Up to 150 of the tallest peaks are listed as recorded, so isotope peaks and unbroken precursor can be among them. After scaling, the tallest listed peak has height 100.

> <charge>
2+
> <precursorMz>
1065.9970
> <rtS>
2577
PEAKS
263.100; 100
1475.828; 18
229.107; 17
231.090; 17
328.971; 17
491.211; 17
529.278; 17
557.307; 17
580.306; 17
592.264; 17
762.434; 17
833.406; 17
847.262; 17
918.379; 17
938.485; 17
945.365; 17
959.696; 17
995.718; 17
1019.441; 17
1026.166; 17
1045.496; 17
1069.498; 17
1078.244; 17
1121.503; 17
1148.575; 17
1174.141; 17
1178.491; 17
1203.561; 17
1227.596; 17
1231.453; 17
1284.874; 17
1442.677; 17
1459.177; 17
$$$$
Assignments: y9 = 1227.596, y11 = 1442.677, b2 = 263.100, b4 = 491.211, b5 = 592.264
Candidates:
#1 DFVETPSQMLEFWTWSK (prob. 0.90)
Elemental formula: C100H139N21O29S
Theoretical neutral mass: 2129.9768 Da
Precursor error: +1.2 ppm
Bond coverage: 5 of 16
Neutral mass: 2129.979 Da
Order taken from the database: D1-F2, V3-E4, S7-Q8, M9-K17

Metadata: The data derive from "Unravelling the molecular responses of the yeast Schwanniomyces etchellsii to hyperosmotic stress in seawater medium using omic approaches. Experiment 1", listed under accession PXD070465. Experimental condition: organism: Schwanniomyces etchellsii; strain: CECT 11406; material: yeast cells. Proteins were proteolysed with trypsin. Instrument = TripleTOF 6600+.